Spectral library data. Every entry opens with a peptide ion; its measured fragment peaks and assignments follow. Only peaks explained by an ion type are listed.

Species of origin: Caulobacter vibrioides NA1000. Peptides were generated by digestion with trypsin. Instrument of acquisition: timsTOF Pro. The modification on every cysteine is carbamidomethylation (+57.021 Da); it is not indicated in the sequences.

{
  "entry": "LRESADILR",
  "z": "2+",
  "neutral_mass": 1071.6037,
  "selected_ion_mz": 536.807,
  "mz": [1072.610, 959.524, 942.499, 898.499, 803.426, 785.410, 674.384, 672.328, 587.347, 401.287],
  "intensity": [999, 12, 15, 17, 36, 36, 20, 113, 10, 60],
  "ann": ["prec", "y8", "y8-NH3", "b8", "y7", "b7", "y6", "b6", "y5", "y3"]
}
Match confidence: 0.99

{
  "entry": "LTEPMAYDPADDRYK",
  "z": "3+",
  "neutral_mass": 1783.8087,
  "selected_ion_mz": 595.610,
  "mz": [1441.639, 1213.527, 979.448, 864.414, 776.844, 696.329, 643.311, 625.298, 607.280, 598.773, 581.303, 571.762, 432.709, 326.175],
  "intensity": [999, 58, 106, 305, 145, 128, 194, 67, 217, 70, 115, 58, 363, 213],
  "ann": ["y12", "y10", "y8", "y7", "y13-H2O 2+", "y5", "b6", "b6-H2O", "y10 2+", "y10-NH3 2+", "y4", "y9 2+", "y7 2+", "b3-H2O"]
}
Match confidence: 0.99

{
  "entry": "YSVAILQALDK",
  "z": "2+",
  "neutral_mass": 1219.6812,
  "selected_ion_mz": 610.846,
  "mz": [1220.692, 1057.625, 970.595, 871.522, 800.486, 687.404, 647.380, 574.319, 557.291, 556.312, 534.293, 516.285, 506.296, 485.798, 446.259, 426.271, 421.208, 375.225, 371.230, 355.236, 350.170, 332.160, 313.186, 262.137, 258.144, 251.102, 233.091, 223.108],
  "intensity": [74, 243, 261, 914, 755, 999, 30, 339, 137, 57, 74, 50, 96, 23, 157, 147, 363, 103, 77, 26, 141, 382, 51, 42, 76, 219, 109, 74],
  "ann": ["prec", "y10", "y9", "y8", "y7", "y6", "b6", "y5", "y5-NH3", "y5-H2O", "b5", "b5-H2O", "a5", "y9 2+", "y4", "int(AILQ)", "b4", "y3", "int(SVAI)", "int(ILQ)", "b3", "b3-H2O", "int(LQA)", "y2", "int(SVA)", "b2", "b2-H2O", "a2"]
}
Match confidence: 0.99